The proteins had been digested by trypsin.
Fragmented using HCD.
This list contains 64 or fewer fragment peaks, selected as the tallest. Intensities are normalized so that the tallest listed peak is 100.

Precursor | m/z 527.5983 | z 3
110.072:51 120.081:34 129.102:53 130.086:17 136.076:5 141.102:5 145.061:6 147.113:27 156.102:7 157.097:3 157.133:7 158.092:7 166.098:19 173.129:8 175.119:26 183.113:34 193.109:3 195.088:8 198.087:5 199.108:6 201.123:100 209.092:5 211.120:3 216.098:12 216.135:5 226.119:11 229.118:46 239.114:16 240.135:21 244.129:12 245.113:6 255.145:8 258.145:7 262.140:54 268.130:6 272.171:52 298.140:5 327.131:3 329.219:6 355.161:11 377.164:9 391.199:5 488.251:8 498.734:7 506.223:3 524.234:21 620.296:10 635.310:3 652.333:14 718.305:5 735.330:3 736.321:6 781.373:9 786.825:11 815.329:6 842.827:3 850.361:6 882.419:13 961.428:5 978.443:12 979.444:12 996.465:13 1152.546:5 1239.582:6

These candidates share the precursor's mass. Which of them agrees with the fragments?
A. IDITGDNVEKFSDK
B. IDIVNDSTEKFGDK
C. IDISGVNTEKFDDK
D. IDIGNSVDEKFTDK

IDISGVNTEKFDDK, option C.

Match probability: 99%
Identified fragments: imm. F 120.081, y(1)-H2O 129.102, y(1)-NH3 130.086, int. SG 145.061, y(1) 147.113, int. GV 157.097, int. NT-H2O 198.087, a(2) 201.123, int. NT 216.098, b(2) 229.118, int. EK-H2O 240.135, y(2)-H2O 244.129, y(2)-NH3 245.113, int. EK 258.145, y(2) 262.140, y(3) 377.164, int. KFD 391.199, y(8)(2+) 498.734, y(4)-H2O 506.223, y(4) 524.234, y(11)(2+) 620.296, y(5)-NH3 635.310, y(5) 652.333, y(6) 781.373, y(7) 882.419, y(8)-NH3 979.444, y(8) 996.465, y(10) 1152.546, y(11) 1239.582